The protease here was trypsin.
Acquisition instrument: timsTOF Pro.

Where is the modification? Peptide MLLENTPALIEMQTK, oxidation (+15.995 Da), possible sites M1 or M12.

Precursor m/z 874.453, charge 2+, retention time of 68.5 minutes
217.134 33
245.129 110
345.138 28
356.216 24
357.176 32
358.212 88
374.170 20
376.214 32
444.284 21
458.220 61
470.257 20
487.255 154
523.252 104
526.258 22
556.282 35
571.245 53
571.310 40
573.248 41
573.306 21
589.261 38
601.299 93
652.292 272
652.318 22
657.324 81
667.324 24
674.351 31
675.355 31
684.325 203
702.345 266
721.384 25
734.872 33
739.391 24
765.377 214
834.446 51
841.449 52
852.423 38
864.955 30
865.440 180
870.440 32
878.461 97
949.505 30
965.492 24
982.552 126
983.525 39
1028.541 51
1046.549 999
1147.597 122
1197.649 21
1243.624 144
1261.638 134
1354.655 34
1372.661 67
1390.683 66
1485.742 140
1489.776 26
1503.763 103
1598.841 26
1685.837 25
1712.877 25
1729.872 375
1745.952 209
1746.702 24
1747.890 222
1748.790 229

y5 at 652.292, b6 at 702.345 and y9 at 1046.549: consistent with M12, not with M1. M12 is the site: MLLENTPALIEM[Oxidation]QTK.

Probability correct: 99%
What each peak is: 376.214 [y3], 523.252 [y4], 652.292 [y5], 765.377 [y6], 878.461 [y7], 949.505 [y8], 1046.549 [y9], 1147.597 [y10], 1261.638 [y11], 1390.683 [y12], 1503.763 [y13], 245.129 [b2], 358.212 [b3], 487.255 [b4], 601.299 [b5], 702.345 [b6], 870.440 [b8], 983.525 [b9], 982.552 [y9-CH4SO], 1028.541 [y9-H2O], 1197.649 [y11-CH4SO], 1243.624 [y11-H2O], 1485.742 [y13-H2O], 1598.841 [y14-H2O], 852.423 [b8-H2O], 1354.655 [b12-H2O], 217.134 [a2], 573.306 [a5], 674.351 [a6], 865.440 [parent-H2O 2+], 1747.890 [parent], 345.138 [int ENT], 356.216 [int LLE], 357.176 [int LEN], 458.220 [int LENT], 470.257 [int LLEN]